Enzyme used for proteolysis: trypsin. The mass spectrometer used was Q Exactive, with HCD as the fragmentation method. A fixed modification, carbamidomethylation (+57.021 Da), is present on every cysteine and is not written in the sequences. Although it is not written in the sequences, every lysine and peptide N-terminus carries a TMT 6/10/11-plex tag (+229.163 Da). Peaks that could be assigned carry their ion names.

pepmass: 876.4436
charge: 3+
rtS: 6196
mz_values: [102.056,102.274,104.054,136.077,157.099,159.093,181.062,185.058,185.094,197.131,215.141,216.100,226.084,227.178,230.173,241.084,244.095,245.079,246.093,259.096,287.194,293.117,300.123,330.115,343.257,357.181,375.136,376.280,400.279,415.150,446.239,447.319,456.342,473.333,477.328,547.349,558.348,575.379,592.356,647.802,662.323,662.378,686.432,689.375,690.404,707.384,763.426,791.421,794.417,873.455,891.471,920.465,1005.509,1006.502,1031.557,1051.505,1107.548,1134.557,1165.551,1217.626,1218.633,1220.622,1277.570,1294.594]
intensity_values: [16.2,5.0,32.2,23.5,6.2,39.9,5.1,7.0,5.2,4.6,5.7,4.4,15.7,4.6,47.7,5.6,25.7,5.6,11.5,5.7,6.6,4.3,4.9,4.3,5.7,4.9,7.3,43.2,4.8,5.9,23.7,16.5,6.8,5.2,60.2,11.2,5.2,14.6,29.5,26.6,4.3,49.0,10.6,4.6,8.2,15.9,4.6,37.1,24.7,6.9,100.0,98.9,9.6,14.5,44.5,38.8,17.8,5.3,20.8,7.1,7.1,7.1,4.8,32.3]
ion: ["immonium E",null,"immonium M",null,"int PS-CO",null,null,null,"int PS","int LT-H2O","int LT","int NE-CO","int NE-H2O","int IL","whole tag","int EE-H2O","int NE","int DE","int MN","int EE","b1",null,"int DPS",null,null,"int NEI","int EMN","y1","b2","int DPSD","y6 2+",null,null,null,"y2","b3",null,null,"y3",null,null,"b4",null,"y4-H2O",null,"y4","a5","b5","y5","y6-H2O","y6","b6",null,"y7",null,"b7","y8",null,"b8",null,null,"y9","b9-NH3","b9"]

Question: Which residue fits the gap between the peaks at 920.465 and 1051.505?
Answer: The observed gap, 131.040, agrees with the residue mass of methionine (M), 131.040.

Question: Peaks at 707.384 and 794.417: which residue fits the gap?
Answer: Difference 87.033, in line with serine (S) (residue mass 87.032).

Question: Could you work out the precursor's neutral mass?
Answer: 2626.309 Da, found by subtracting 1.00728 from the m/z and multiplying the difference by 3.

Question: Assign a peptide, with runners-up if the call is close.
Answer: GLFDEEMNEILTDPSDDTK
Match confidence: 99%

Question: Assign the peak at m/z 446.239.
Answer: The m/z 446.239 peak is y6 2+, meaning the last 6 residues (PSDDTK), charge 2+.

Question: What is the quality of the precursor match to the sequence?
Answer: Compared with the calculated m/z (876.4315), the error amounts to +13.8 ppm.

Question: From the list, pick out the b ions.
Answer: b1, b2, b3, b4, b5, b6, b7, b8 and b9.